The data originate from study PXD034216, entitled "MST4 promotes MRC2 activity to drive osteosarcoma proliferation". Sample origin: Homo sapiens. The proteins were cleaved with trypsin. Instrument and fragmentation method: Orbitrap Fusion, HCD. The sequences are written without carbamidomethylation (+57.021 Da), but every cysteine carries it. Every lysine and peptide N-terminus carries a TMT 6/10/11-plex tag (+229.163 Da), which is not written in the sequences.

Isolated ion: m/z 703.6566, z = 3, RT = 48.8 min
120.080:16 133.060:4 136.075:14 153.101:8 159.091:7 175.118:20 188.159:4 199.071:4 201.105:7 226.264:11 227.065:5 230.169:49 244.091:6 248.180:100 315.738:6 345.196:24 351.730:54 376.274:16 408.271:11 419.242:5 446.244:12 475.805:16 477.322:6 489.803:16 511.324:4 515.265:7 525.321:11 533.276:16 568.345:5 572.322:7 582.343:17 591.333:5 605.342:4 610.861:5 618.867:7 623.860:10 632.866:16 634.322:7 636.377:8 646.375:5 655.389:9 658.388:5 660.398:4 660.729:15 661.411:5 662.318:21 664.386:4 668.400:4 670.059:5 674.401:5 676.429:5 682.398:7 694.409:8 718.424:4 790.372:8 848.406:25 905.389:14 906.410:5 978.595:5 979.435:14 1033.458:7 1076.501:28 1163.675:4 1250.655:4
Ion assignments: 175.118 [y(1) +R], 419.242 [y(3) +MI], 848.406 [y(7)], 979.435 [y(8) +M], 1076.501 [y(9) +P], 345.196 [b(1) +N[Deamidated]], 446.244 [b(2) +T], 533.276 [b(3) +S], 662.318 [b(4) +E], 790.372 [b(5) +Q], 1033.458 [b(7) +DQ], 515.265 [b(3)-H2O], 634.322 [a(4)], 159.091 [Imm-W], 230.169 [tag ion]
Candidate peptides:
* N[Deamidated]TSEQDQPMGGWEMIR (prob. 99%)
Mods: deamidation on N1; Molecular formula: C85[13C]4H138N23[15N]O31S2; Calculated monoisotopic mass: 2107.9506 Da; Matched intensity: 32%; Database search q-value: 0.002